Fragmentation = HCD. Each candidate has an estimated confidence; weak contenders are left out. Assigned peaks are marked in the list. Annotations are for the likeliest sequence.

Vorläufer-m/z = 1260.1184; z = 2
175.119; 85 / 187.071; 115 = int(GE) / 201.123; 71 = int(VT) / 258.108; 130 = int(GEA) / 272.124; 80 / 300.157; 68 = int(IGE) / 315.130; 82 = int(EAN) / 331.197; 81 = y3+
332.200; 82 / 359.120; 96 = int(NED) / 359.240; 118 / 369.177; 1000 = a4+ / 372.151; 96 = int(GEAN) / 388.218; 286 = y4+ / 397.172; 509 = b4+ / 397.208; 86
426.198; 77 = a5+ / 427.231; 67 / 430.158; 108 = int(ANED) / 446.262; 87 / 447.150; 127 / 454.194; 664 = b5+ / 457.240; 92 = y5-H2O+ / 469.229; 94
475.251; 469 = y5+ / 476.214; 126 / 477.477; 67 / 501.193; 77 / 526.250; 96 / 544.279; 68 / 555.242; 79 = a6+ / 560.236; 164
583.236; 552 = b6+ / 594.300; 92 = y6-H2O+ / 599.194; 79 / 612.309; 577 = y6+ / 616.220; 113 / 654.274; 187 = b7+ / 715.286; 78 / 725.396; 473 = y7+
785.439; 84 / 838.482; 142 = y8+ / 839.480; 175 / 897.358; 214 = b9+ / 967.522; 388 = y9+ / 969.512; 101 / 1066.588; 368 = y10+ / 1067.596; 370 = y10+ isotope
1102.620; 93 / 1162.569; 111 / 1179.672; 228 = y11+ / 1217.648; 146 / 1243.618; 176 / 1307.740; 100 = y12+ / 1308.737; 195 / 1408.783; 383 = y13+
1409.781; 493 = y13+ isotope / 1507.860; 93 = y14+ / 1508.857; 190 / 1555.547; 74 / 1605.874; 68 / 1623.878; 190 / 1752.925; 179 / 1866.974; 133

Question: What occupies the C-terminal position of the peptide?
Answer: Lysine, i.e. K.

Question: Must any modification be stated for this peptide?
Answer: Yes, namely cyclisation to pyroglutamate on the N-terminus.

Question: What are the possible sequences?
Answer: (pyro)-QGDIGEANEDVTQIVEILHSGPSK
Conf.: 99%

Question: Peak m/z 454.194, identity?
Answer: At m/z 454.194: b5+, corresponding to the first 5 residues (QGDIG), charge 1+.